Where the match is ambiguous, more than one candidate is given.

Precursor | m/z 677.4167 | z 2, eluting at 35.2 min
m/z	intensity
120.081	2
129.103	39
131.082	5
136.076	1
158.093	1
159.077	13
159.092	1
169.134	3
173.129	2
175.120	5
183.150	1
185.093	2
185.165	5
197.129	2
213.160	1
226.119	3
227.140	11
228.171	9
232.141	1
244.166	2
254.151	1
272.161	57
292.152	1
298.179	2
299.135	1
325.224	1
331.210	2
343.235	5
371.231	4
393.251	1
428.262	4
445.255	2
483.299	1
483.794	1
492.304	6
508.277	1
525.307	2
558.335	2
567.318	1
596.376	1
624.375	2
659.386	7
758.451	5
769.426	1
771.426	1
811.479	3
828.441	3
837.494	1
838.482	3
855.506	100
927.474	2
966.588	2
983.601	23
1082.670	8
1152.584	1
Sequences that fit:
* SALVKPVTINVGR (prob. 99%)
Chemical formula: C60H108N18O17; Calculated mass: 1352.8140 Da; Explained intensity: 78%; Bonds covered: 11 of 12; From protein: Probable ATP-dependent RNA helicase DDX41 (DDX41, Q9UJV9); Protein positions: 388-400; Taxon: Homo sapiens; Order not shown by the fragments: S1-A2
Annotated peaks: {"y1": 175.120, "y2": 232.141, "y3": 331.210, "y4": 445.255, "y5": 558.335, "y6": 659.386, "y7": 758.451, "y8": 855.506, "y8 2+": 428.262, "y9": 983.601, "y9 2+": 492.304, "y10": 1082.670, "b2": 159.077, "b3": 272.161, "b4": 371.231, "b6": 596.376, "y1-NH3": 158.093, "y8-H2O": 837.494, "y8-NH3": 838.482, "y9-H2O 2+": 483.299, "y9-NH3 2+": 483.794, "b3-H2O": 254.151, "a2": 131.082, "a3": 244.166, "a4": 343.235, "internal-PV-CO": 169.134, "internal-LV-CO": 185.165, "internal-PV": 197.129, "internal-LV": 213.160, "internal-VK": 228.171, "internal-PVT": 298.179, "internal-VKP": 325.224, "internal-PVTIN": 525.307, "internal-PVTINV": 624.375}

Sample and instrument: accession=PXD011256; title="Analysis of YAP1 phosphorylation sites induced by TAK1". Source species: Homo sapiens. The sample: strain: HEK293T; material: cells; genotype: Flag-YAP with HA-TAK1 kinase-dead overexpression; extract: anti-Flag immunoprecipitate (YAP). Proteolysis: trypsin. How were the spectra acquired? On LTQ Orbitrap Elite, using HCD.